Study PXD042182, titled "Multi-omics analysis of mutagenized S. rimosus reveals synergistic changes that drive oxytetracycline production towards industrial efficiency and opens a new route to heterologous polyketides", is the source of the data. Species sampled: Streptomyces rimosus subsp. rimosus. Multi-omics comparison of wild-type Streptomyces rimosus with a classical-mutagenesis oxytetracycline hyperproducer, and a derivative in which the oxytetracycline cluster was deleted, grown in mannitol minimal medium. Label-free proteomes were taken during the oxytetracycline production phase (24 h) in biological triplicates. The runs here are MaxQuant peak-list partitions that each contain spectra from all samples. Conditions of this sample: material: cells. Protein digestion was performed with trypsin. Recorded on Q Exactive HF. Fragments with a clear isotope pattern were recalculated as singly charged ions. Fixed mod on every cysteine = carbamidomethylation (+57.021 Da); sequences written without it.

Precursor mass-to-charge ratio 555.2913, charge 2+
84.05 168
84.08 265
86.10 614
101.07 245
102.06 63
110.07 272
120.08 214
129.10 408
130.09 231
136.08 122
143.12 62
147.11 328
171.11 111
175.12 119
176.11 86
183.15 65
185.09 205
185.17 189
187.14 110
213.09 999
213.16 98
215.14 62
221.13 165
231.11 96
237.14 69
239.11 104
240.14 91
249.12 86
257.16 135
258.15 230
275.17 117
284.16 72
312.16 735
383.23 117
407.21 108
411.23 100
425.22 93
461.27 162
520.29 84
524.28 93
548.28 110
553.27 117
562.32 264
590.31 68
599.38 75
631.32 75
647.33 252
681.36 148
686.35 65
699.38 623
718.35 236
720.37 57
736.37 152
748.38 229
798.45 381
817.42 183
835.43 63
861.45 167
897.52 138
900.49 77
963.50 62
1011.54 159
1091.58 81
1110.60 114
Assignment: FTLTGPNGFR
Estimated confidence: 0.99
PTMs: none | Explained intensity: 17% | Bonds covered: 5 of 9 | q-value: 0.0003 | Protein: phospholipase C (plcN2, A0ABY3YY99) | Position in protein: 594-603 | Protein's organism: Streptomyces rimosus | Precursor neutral mass: 1108.568 Da
Interpreted peaks: 86.10 [immonium L/I], 120.08 [immonium F], 175.12 [y(1)], 221.13 [a(2)], 231.11 [b(2)-H2O], 249.12 [b(2)], 590.31 [y(5)], 647.33 [y(6)], 748.38 [y(7)], 861.45 [y(8)]